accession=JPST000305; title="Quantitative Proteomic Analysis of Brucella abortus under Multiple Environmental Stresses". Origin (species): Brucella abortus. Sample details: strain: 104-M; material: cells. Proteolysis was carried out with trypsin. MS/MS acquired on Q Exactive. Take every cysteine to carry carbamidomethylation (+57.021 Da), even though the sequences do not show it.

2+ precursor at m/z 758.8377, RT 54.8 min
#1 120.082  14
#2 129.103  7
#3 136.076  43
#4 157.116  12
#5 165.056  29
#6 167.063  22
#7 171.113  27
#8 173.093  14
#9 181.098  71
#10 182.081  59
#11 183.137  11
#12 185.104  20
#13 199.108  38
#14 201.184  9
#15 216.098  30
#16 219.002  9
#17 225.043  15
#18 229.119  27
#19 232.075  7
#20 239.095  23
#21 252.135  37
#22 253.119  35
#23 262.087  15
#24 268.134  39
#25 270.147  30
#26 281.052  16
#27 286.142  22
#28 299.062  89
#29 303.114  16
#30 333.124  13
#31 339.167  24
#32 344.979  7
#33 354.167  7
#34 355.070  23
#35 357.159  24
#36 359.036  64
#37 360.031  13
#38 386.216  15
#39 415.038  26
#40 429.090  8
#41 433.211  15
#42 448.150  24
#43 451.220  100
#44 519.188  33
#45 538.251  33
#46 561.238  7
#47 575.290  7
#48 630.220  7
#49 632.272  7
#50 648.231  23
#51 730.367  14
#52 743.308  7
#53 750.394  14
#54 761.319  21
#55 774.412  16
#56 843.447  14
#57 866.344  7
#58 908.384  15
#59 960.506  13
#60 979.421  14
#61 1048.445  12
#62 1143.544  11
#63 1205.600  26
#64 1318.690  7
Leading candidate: IDTCAAEFASPTAY
Certainty: 0.99
PTMs: only the fixed ones; Monoisotopic mass: 1515.6552 Da; Precursor error: +3.7 ppm; Backbone bonds with an ion: 10 of 13; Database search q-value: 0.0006; Source protein: Carbamoyl phosphate synthase large chain (carB, Q57C24); Neutral mass: 1515.661 Da; Order taken from the database: I1-D2, T3-A5
Identified fragments: F immonium = 120.082, Y immonium = 136.076, y1 = 182.081, b2 = 229.119, int(PTA-H2O) = 252.135, y2 = 253.119, int(PTA) = 270.147, int(SPT) = 286.142, int(CAA) = 303.114, int(TCA) = 333.124, y3 = 354.167, y4-H2O = 433.211, int(DTCA) = 448.150, y4 = 451.220, y5 = 538.251, b5 = 561.238, b6 = 632.272, b7-H2O = 743.308, b7 = 761.319, b8 = 908.384, b9 = 979.421, b10-H2O = 1048.445